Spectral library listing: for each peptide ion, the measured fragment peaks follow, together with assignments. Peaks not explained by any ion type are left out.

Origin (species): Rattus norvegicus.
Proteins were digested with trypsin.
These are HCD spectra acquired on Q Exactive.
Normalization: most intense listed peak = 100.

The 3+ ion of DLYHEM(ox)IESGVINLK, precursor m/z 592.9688
147.113	55	y1
201.124	90	a2
229.118	25	b2
244.165	21	y4^2
260.196	18	y2
357.214	17	y3-17
374.239	24	y3
487.322	42	y4
529.244	15	b4
643.415	21	y6
658.287	24	b5
730.447	65	y7
805.313	54	b6
842.460	100	y8-17
918.403	19	b7
Confidence: 99%